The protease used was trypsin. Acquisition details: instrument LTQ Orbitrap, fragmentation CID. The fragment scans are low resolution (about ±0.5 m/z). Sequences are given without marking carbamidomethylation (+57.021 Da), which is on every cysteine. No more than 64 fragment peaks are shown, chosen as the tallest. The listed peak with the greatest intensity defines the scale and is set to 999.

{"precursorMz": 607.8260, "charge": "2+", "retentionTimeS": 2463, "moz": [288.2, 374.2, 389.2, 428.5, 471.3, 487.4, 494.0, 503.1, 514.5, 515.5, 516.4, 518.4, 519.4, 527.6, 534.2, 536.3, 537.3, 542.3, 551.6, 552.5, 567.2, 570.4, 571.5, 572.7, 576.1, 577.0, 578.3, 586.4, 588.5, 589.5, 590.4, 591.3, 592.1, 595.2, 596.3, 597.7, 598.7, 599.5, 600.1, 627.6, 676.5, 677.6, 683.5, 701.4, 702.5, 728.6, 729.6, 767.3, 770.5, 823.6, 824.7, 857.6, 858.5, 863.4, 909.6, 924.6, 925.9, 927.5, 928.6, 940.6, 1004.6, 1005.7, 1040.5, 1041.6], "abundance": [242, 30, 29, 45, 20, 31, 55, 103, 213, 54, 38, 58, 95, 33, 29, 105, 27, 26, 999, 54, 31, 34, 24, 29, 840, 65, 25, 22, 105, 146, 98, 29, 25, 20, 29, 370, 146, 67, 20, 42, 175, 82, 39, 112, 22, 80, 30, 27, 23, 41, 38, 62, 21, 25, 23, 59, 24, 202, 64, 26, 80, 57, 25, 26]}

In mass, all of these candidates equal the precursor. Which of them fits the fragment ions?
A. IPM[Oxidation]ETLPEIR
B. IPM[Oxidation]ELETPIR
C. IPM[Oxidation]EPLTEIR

IPM[Oxidation]ETLPEIR, candidate A.

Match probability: 99%
Peaks accounted for: y2 = 288.2, b4 = 487.4, y8(2+) = 503.1, y4 = 514.5, y4 13C = 515.5, y9(2+) = 551.6, b5-H2O = 570.4, b5 = 588.5, b6-H2O = 683.5, b6 = 701.4, b6 13C = 702.5, y6 = 728.6, y6 13C = 729.6, y7 = 857.6, y7 13C = 858.5, b8-H2O = 909.6, b8 = 927.5, b8 13C = 928.6, y8 = 1004.6, y8 13C = 1005.7